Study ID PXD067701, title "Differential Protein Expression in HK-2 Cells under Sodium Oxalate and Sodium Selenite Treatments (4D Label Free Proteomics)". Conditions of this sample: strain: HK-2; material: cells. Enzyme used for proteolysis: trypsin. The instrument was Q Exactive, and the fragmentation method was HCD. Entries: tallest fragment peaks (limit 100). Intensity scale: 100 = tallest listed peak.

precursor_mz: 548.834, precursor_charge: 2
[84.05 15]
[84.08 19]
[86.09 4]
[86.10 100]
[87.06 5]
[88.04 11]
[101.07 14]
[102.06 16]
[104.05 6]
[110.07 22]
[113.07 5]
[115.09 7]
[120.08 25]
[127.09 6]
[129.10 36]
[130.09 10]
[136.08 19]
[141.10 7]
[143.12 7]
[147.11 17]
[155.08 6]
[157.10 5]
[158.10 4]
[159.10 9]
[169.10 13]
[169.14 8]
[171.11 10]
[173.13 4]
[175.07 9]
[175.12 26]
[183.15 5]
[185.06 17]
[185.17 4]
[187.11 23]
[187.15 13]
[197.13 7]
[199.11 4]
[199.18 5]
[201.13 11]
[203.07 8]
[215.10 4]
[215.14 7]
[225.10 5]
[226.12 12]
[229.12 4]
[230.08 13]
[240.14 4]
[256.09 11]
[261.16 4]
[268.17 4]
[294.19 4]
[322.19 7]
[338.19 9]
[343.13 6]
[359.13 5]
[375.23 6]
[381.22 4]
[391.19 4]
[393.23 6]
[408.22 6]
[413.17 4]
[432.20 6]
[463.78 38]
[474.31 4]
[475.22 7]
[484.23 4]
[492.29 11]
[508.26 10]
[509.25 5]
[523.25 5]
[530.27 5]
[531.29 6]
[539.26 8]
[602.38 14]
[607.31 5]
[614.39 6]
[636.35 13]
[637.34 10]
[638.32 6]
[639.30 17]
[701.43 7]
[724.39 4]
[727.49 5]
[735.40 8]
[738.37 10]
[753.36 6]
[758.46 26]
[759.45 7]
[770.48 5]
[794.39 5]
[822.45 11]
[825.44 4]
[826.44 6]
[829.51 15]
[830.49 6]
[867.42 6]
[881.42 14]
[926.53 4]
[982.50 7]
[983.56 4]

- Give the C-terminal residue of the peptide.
  Arginine, i.e. R.

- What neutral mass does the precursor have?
  With 1.00728 as the proton mass, (m/z − 1.00728) × 2 = 1095.653 Da.

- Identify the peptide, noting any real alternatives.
  LGPAGVQVSLR
Match confidence: high, 99%

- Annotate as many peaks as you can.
  84.05,Q-NH3 immonium
86.10,L/I immonium
101.07,Q immonium
143.12,a2
158.10,y1-NH3
171.11,b2
175.12,y1
226.12,internal-GPA
268.17,b3
375.23,y3
463.78,y9++
474.31,y4
492.29,y10++
602.38,y5
701.43,y6
758.46,y7
829.51,y8
926.53,y9
983.56,y10

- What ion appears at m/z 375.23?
  m/z: 375.23 | Ion: y3 | Description: the last 3 residues (SLR), charge 1+

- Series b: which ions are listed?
  b2 and b3.

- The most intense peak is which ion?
  m/z 86.10 is L/I immonium: the immonium ion of leucine or isoleucine.